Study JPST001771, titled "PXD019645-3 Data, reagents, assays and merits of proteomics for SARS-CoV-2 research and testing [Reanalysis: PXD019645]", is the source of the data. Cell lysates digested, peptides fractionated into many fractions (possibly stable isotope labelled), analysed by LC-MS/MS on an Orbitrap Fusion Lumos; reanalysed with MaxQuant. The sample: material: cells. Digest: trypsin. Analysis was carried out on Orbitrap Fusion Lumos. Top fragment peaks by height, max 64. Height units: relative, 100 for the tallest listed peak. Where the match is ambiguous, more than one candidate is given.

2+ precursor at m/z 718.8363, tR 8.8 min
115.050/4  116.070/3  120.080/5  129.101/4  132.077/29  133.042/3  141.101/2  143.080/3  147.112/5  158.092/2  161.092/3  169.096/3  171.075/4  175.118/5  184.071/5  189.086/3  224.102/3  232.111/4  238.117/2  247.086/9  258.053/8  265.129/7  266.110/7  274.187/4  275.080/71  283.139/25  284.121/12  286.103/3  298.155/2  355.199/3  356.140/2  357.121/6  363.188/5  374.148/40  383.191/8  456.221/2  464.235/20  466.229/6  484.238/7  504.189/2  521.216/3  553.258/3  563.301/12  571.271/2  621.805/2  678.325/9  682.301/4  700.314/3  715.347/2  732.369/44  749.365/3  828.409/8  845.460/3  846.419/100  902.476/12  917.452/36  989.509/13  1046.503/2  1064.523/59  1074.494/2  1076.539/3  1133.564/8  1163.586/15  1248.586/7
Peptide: STDGSSGLPTMEVR [99%]
Mods: none | Molecular formula: C57H97N17O24S | Error: -2.3 ppm | Backbone bonds with an ion: 9 of 13 | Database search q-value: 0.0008 | Order not fixed by the main ion series: S1-T2, P9-E12
Peak annotations:
  158.092 y1-NH3
  161.092 a2
  171.075 b2-H2O
  175.118 y1
  189.086 b2
  274.187 y2
  286.103 b3-H2O
  715.347 y6-NH3
  732.369 y6
  845.460 y7
  902.476 y8
  989.509 y9
  1076.539 y10
  1133.564 y11
  1248.586 y12